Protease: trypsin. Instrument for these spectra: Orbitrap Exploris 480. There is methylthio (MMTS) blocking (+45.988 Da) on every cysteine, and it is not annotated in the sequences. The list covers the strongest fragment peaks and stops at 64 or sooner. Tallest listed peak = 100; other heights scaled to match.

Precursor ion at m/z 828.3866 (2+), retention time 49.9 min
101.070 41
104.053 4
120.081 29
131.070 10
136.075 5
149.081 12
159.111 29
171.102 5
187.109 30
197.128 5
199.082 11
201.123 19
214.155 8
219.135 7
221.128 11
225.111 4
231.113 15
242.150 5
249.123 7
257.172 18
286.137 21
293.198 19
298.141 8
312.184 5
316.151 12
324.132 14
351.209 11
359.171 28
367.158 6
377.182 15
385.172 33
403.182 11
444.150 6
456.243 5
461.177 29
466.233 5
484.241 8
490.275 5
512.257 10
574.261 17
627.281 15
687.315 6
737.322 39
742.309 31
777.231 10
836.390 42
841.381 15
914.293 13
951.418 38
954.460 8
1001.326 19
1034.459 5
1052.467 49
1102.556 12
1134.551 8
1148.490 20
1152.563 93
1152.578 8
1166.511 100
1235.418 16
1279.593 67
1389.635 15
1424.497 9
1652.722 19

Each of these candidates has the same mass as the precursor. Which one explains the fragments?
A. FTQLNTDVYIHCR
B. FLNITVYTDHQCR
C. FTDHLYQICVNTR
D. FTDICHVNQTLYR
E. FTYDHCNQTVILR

A, i.e. FTQLNTDVYIHCR. Matched b and y ions per candidate: 10 for A, 0 for B, 1 for C, 1 for D and 1 for E.

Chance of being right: 99%
Ions assigned: 461.177 -> y3 | 574.261 -> y4 | 737.322 -> y5 | 836.390 -> y6 | 951.418 -> y7 | 1052.467 -> y8 | 1166.511 -> y9 | 1279.593 -> y10 | 249.123 -> b2 | 377.182 -> b3 | 444.150 -> y3-NH3 | 1034.459 -> y8-H2O | 1148.490 -> y9-H2O | 1389.635 -> y11-H2O | 231.113 -> b2-H2O | 359.171 -> b3-H2O | 221.128 -> a2 | 214.155 -> int. QL-CO | 242.150 -> int. QL | 298.141 -> int. TDV-H2O | 316.151 -> int. TDV | 101.070 -> Q immonium | 120.081 -> F immonium | 136.075 -> Y immonium